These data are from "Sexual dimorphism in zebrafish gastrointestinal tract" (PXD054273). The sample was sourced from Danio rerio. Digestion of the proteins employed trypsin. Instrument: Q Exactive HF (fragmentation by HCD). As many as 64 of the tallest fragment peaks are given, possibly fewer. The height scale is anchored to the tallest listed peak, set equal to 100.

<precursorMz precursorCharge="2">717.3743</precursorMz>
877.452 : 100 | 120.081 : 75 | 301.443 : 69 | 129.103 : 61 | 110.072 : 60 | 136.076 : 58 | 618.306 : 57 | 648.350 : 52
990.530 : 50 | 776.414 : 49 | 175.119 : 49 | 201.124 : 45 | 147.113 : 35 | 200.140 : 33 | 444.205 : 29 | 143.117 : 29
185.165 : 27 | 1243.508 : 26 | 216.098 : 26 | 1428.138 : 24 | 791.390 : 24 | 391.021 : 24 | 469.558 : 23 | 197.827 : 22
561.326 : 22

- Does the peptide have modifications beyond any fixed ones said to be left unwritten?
  Yes, carbamidomethylation on C10.

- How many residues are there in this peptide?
  12 residues long.

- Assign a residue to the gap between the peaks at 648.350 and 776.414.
  The peaks are 128.064 apart, matching glutamine (Q) with residue mass 128.059.

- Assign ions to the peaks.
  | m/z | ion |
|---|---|
| 175.12 | y1 |
| 561.33 | y4 |
| 648.35 | y5 |
| 776.41 | y6 |
| 877.45 | y7 |
| 990.53 | y8 |
| 201.12 | b2 |
| 444.21 | b4 |

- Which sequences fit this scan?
  ISNELTQSIC(cam)LR
Match probability: 99%
Other candidates: none

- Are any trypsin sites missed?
  Count: 0.

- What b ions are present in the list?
  b2 and b4.